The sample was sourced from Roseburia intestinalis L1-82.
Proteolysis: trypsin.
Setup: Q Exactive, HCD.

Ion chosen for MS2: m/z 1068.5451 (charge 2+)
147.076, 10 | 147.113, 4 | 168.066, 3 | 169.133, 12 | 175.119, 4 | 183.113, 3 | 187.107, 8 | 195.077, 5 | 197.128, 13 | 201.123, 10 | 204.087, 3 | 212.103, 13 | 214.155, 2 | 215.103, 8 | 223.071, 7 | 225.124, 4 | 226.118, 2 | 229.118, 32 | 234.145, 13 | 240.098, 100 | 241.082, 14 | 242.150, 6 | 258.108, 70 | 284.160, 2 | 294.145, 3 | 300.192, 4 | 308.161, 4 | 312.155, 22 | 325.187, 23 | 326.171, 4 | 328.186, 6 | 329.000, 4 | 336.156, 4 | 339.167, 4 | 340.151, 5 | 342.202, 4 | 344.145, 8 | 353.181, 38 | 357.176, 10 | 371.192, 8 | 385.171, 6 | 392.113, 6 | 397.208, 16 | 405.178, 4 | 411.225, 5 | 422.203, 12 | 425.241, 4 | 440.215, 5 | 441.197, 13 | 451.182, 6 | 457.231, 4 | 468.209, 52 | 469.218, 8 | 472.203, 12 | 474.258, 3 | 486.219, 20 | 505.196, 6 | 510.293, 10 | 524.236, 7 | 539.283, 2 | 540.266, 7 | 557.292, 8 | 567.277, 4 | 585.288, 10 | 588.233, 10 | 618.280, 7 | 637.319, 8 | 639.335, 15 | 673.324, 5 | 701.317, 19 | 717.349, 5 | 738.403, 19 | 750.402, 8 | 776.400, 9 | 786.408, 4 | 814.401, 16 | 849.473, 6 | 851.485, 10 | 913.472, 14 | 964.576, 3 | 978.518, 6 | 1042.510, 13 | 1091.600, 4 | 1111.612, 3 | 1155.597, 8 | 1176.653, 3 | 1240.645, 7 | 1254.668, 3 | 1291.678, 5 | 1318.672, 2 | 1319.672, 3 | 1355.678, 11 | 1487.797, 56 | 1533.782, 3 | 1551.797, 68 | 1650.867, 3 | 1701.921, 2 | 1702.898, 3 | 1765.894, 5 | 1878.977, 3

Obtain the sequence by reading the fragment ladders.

With m/z 1068.5451 and charge 2+, the precursor has a neutral mass of 2135.076 Da.

The y ions, taken from the C-terminus, build up from water plus a proton (19.018):
y1 147.113: +128.095 = K
y2 234.145: +87.032 = S
y3 397.208: +163.063 = Y
y4 510.293: +113.085 = L/I
y5 639.335: +129.042 = E
y6 738.403: +99.068 = V
y7 851.485: +113.082 = L/I
y8 964.576: +113.091 = L/I
y9 1111.612: +147.036 = M(+15.99)
y10 1240.645: +129.033 = E
y11 1355.678: +115.033 = D
y13 1551.797: +196.119 = perhaps P + V (order unknown)
y14 1650.867: +99.070 = V
y15 1765.894: +115.027 = D
y16 1878.977: +113.083 = L/I
From: last y ion; to: whole peptide (MH+); difference: 257.11 = perhaps A + W, or E + Q (order unknown)

In the b series, reading runs from the N-terminus and begins at a proton (1.007):
b2 258.108: +257.101 = perhaps A + W, or C(+57.02) + P, or E + Q (order unknown)
b3 371.192: +113.084 = L/I
b4 486.219: +115.027 = D
b5 585.288: +99.069 = V

What the steps support is {257.101}LDV{196.119}DEM[Oxidation]LLVELYSK; they leave the rest open. Mass does not tell L from I, so L stands for either.

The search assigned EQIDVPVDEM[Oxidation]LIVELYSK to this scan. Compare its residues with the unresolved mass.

257.101 Da is EQ, whose residues add up to 257.101.
196.119 Da is PV, whose residues add up to 196.121.
Calculated mass 2135.071 Da; observed 2135.076 Da.

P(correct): 99%
Marked peaks: 147.113 = y1 +K, 234.145 = y2 +S, 397.208 = y3 +Y, 510.293 = y4 +L, 639.335 = y5 +E, 738.403 = y6 +V, 851.485 = y7 +I, 964.576 = y8 +L, 1111.612 = y9 +M[Oxidation], 1240.645 = y10 +E, 1355.678 = y11 +D, 1551.797 = y13 +PV, 776.400 = y13²⁺, 1650.867 = y14 +V, 1765.894 = y15 +D, 1878.977 = y16 +I, 258.108 = b2 +EQ, 371.192 = b3 +I, 486.219 = b4 +D, 585.288 = b5 +V, 1176.653 = y10-CH4SO, 1291.678 = y11-CH4SO, 1487.797 = y13-CH4SO, 1533.782 = y13-H2O, 240.098 = b2-H2O, 241.082 = b2-NH3, 353.181 = b3-H2O, 468.209 = b4-H2O, 567.277 = b5-H2O, 557.292 = a5, 169.133 = int. VP-CO, 187.107 = int. DV-CO, 197.128 = int. VP, 201.123 = int. ID-CO, 214.155 = int. QI-CO, 215.103 = int. DV, 229.118 = int. ID, 242.150 = int. QI, 312.155 = int. DVP, 328.186 = int. IDV, 342.202 = int. IVE, 344.145 = int. VDE, 357.176 = int. QID, 392.113 = int. DEM[Oxidation], 411.225 = int. DVPV, 425.241 = int. IDVP, 441.197 = int. PVDE, 505.196 = int. DEM[Oxidation]L, 588.233 = int. PVDEM[Oxidation], 701.317 = int. PVDEM[Oxidation]L